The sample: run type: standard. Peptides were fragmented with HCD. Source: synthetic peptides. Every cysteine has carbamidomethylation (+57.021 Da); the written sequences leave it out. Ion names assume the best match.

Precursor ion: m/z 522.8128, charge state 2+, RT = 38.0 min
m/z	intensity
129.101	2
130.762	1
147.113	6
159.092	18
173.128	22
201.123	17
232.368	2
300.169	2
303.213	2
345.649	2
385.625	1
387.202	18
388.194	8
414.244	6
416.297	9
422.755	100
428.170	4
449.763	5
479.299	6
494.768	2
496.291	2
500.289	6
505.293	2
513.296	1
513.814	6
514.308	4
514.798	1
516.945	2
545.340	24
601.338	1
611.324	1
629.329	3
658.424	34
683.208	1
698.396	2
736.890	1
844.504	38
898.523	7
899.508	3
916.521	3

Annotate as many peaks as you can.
{"147.113": "y1+", "303.213": "y2+", "416.297": "y3+", "545.340": "y4+", "658.424": "y5+", "844.504": "y6+", "422.755": "y6++", "479.299": "y7++", "201.123": "b2+", "387.202": "b3+", "500.289": "b4+", "629.329": "b5+", "898.523": "b7+", "449.763": "b7++", "129.101": "y1-H2O+", "414.244": "y6-NH3++", "611.324": "b5-H2O+", "173.128": "a2+", "601.338": "a5+", "300.169": "internal LW", "159.092": "imm(W)"}

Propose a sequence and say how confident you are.
SLWLELRK (very high, 99%)

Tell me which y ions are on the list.
y1, y2, y3, y4, y5, y6 and y7.

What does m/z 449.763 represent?
Peak at m/z 449.763, assigned b7++: the first 7 residues (SLWLELR), charge 2+.

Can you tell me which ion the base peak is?
m/z: 422.755 | Ion: y6++ | Description: the last 6 residues (WLELRK), charge 2+

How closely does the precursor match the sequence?
Theoretical m/z 522.8137; mass error -1.6 ppm.